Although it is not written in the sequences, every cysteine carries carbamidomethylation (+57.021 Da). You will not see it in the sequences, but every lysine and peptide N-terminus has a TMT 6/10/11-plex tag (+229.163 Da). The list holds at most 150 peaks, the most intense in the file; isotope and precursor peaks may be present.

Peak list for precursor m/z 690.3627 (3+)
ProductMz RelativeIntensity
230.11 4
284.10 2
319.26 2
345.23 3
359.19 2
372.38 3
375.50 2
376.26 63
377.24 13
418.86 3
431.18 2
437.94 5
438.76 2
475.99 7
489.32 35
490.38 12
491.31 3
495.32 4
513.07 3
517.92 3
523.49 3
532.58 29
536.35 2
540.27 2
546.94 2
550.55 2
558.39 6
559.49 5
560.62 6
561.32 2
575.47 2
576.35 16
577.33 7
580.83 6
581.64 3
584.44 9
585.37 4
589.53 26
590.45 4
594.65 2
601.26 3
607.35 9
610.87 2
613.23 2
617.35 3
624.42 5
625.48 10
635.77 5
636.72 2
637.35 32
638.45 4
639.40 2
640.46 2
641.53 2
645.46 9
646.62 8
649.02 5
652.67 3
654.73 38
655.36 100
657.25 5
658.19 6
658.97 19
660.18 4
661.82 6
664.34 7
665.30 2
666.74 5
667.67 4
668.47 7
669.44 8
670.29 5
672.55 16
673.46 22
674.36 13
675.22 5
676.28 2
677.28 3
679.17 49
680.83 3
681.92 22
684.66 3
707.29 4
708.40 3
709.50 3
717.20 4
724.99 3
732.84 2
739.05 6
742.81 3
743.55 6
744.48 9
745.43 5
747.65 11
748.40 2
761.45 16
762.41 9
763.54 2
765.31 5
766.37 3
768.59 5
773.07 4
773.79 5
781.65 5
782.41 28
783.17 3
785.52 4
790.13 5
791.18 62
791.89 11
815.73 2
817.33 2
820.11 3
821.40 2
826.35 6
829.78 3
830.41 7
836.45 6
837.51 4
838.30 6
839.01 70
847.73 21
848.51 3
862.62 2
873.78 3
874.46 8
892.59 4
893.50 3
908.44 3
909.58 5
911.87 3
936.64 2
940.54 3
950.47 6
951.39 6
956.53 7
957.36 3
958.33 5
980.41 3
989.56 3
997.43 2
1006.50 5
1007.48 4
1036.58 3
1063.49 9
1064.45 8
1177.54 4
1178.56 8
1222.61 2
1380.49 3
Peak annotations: y1 376.26, b12^2 791.18, b9^2 654.73, y2 489.32, b3 637.35, b7^2 532.58, b8^2 589.53, y4-NH3 673.46, b13^2 847.73, y5 761.45, y3 576.35, y1 M+1 377.24, y2 M+1 490.38, b11^2 747.65, y5-NH3 744.48, y5 M+1 762.41, b7 1063.49, y6-H2O 874.46, y3 M+1 577.33, y3-H2O 558.39, b6 950.47, b5 836.45, b4 765.31, y5-NH3 M+1 745.43, y7 1006.50, b3 M+1 638.45, b5 M+1 837.51, b8 1177.54, b4 M+1 766.37, b1 345.23
First choice: DYEQANLNMANSIK
Confidence in the match: 0.99
Modifications: only the fixed ones | Elemental formula: C83[13C]8H147N21[15N]2O29S | Mass error: -0.1 ppm | Explained intensity: 39% | From protein: Kinesin-like protein KIF20B (KIF20B, Q96Q89) | Order not shown by the fragments: Y2-E3, A10-N11

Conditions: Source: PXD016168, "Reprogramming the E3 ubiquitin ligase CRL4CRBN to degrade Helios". The sample derives from Homo sapiens. Digestion protease: trypsin. Spectra from Orbitrap Fusion Lumos, fragmentation method CID. Low-resolution MS/MS; allow 0.5 m/z on fragment masses.